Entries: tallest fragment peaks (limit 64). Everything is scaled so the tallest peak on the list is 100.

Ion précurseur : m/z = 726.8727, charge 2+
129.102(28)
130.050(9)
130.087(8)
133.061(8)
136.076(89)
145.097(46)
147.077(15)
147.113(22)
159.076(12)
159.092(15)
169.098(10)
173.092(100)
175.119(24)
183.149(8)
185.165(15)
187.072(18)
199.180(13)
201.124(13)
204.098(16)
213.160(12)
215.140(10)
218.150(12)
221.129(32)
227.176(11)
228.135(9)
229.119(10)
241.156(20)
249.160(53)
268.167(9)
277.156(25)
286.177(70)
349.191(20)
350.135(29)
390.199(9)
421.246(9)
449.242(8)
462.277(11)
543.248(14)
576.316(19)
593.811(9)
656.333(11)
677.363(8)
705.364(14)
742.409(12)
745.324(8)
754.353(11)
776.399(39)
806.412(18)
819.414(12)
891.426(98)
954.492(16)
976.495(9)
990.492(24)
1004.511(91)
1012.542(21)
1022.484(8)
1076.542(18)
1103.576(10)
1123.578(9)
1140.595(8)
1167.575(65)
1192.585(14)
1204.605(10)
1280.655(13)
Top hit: TALYLDAENLMAK
Probability: 90%
Next best: -
Modifications: none | Monoisotopic mass: 1451.7330 Da | Precursor mass error: -1.5 ppm | Intensity explained: 64% | Bond coverage: 11 of 12 | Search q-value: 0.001 | Observed mass: 1451.731 Da
Fragment matches:
129.102(28) y1-H2O
130.050(9) unknown
130.087(8) y1-NH3
133.061(8) unknown
136.076(89) immonium Y
145.097(46) a2
147.077(15) unknown
147.113(22) y1
159.076(12) internal DA-CO
159.092(15) unknown
169.098(10) unknown
173.092(100) b2
175.119(24) unknown
183.149(8) unknown
185.165(15) unknown
187.072(18) internal DA
199.180(13) unknown
201.124(13) y2-NH3
204.098(16) unknown
213.160(12) unknown
215.140(10) unknown
218.150(12) y2
221.129(32) unknown
227.176(11) unknown
228.135(9) internal NL
229.119(10) internal LD
241.156(20) unknown
249.160(53) internal LY-CO
268.167(9) b3-H2O
277.156(25) internal LY
286.177(70) b3
349.191(20) y3
350.135(29) unknown
390.199(9) unknown
421.246(9) a4
449.242(8) b4
462.277(11) y4
543.248(14) unknown
576.316(19) y5
593.811(9) unknown
656.333(11) unknown
677.363(8) unknown
705.364(14) y6
742.409(12) unknown
745.324(8) unknown
754.353(11) unknown
776.399(39) y7
806.412(18) unknown
819.414(12) unknown
891.426(98) y8
954.492(16) unknown
976.495(9) unknown
990.492(24) unknown
1004.511(91) y9
1012.542(21) unknown
1022.484(8) unknown
1076.542(18) unknown
1103.576(10) unknown
1123.578(9) unknown
1140.595(8) unknown
1167.575(65) y10
1192.585(14) unknown
1204.605(10) unknown
1280.655(13) y11

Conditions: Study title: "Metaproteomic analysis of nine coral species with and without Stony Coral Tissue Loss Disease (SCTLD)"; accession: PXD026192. The sample: organism: Diploria labyrinthiformis; material: coral nubbin (tissue with skeleton). The enzyme used for digestion was trypsin. Analysis was carried out on Orbitrap Fusion Lumos.